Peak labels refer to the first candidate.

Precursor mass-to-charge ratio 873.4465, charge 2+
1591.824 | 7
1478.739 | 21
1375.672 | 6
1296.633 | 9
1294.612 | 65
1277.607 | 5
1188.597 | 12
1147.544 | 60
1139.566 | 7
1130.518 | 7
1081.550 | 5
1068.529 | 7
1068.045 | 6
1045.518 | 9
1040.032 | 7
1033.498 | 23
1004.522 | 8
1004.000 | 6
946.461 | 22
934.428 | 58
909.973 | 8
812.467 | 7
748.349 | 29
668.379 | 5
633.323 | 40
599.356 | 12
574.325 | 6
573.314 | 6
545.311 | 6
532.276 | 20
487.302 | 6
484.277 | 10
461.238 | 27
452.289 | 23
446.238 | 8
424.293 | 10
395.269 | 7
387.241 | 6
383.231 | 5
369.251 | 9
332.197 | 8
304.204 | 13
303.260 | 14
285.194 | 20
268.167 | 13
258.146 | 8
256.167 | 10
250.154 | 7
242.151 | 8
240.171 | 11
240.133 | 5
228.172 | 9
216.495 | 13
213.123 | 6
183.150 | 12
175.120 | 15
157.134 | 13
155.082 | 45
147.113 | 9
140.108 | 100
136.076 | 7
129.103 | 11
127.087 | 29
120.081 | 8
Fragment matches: 147.113 y1+ | 461.238 y4+ | 532.276 y5+ | 633.323 y6+ | 748.349 y7+ | 934.428 y8+ | 1033.498 y9+ | 1147.544 y10+ | 1294.612 y11+ | 1478.739 y12+ | 1591.824 y13+ | 155.082 b2+ | 268.167 b3+ | 452.289 b4+ | 599.356 b5+ | 812.467 b7+ | 129.103 y1-H2O+ | 258.146 y2-H2O+ | 1130.518 y10-NH3+ | 250.154 b3-H2O+ | 127.087 a2+ | 240.171 a3+ | 424.293 a4+ | 304.204 int K[+56.0262]F-CO | 332.197 int K[+56.0262]F | 395.269 int PIK[+56.0262] | 446.238 int K[+56.0262]FN | 545.311 int K[+56.0262]FNV | 120.081 imm F
Possible peptides:
- GPIK[+56.0262]FNVWDTAGQEK	high
Modifications: propionylation on K4
Formula: C80H120N20O24
Calculated mass: 1744.8784 Da
Precursor mass error: +0.0 ppm
Bonds covered: 11 of 14
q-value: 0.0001
Protein's organism: Homo sapiens

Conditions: Sample source (organism): Homo sapiens. Recorded for this sample: strain: U2OS; material: cells (histone gel bands from total extract). Digestion was done with trypsin. Acquisition: HCD on Q Exactive HF.